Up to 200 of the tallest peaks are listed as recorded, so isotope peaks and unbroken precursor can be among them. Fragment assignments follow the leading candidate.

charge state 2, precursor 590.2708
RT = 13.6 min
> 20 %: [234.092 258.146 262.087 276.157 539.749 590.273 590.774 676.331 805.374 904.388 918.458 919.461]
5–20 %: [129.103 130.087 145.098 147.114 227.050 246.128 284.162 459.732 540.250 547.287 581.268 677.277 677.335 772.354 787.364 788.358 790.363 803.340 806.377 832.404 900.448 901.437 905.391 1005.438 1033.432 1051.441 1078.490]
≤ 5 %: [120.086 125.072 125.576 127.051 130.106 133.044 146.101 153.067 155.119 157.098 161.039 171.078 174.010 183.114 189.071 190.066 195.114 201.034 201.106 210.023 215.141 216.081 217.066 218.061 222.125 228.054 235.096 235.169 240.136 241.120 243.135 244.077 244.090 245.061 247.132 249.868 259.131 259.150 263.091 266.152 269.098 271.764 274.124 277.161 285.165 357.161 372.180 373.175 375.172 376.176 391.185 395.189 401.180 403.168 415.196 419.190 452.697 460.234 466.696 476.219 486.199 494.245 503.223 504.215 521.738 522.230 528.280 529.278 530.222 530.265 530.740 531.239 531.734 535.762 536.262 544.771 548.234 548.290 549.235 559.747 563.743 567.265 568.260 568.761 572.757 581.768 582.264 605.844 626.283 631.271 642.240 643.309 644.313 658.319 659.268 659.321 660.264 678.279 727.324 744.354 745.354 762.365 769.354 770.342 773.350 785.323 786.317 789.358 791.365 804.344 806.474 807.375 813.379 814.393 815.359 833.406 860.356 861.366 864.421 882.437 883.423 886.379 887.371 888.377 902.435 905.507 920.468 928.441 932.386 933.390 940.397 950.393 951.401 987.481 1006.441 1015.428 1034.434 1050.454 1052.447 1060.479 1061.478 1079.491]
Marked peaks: 147.114 = y1+; 276.157 = y2+; 391.185 = y3+; 547.287 = y4+; 676.331 = y5+; 805.374 = y6+; 918.458 = y7+; 459.732 = y7++; 1078.490 = y8+; 539.749 = y8++; 262.087 = b2+; 375.172 = b3+; 504.215 = b4+; 904.388 = b7+; 452.697 = b7++; 1033.432 = b8+; 129.103 = y1-H2O+; 130.087 = y1-NH3+; 258.146 = y2-H2O+; 259.131 = y2-NH3+; 373.175 = y3-H2O+; 529.278 = y4-H2O+; 530.265 = y4-NH3+; 658.319 = y5-H2O+; 787.364 = y6-H2O+; 900.448 = y7-H2O+; 901.437 = y7-NH3+; 1060.479 = y8-H2O+; 530.740 = y8-H2O++; 244.077 = b2-H2O+; 357.161 = b3-H2O+; 486.199 = b4-H2O+; 886.379 = b7-H2O+; 1015.428 = b8-H2O+; 234.092 = a2+; 476.219 = a4+; 1005.438 = a8+; 581.268 = precursor-H2O++; 590.273 = precursor++; 215.141 = internal-IE-CO; 243.135 = internal-IE; 246.128 = internal-C(+57.02)I-CO; 274.124 = internal-C(+57.02)I; 372.180 = internal-IEE; 401.180 = internal-ERD; 403.168 = internal-C(+57.02)IE; 415.196 = internal-EER; 528.280 = internal-IEER; 530.222 = internal-EERD; 133.044 = imm C(cam); 130.106 = y1-H2O+ isotope; 235.096 = a2+ isotope; 247.132 = internal-C(+57.02)I-CO isotope; 259.150 = y2-H2O+ isotope; 263.091 = b2+ isotope; 277.161 = y2+ isotope; 376.176 = b3+ isotope; 460.234 = y7++ isotope; 531.239 = y8-H2O++ isotope; 540.250 = y8++ isotope; 548.290 = y4+ isotope; 581.768 = precursor-H2O++ isotope; 590.774 = precursor++ isotope; 659.321 = y5-H2O+ isotope; 677.335 = y5+ isotope; 806.377 = y6+ isotope; 807.375 = y6+ 2nd isotope; 902.435 = y7-NH3+ isotope; 905.391 = b7+ isotope; 919.461 = y7+ isotope; 920.468 = y7+ 2nd isotope; 1006.441 = a8+ isotope; 1034.434 = b8+ isotope; 1061.478 = y8-H2O+ isotope; 1079.491 = y8+ isotope
Leading candidate: TC(+57.02)IEERDEK
Posterior probability: 99%
Monoisotopic mass: 1178.5238 Da
Mass error: +2.8 ppm
Bond coverage: 8 of 8
Organism: Trichoplusia ni
Precursor neutral mass: 1178.527 Da

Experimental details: The biological material was derived from Trichoplusia ni. Sample details: strain: High Five cells; material: purified recombinant human UBR4/KCMF1/CALM1 complex with copurified insect proteins; extract: HisTrap affinity and size-exclusion purification. The enzyme used for digestion was trypsin. MS instrument: Orbitrap Exploris 480 | fragmentation: HCD.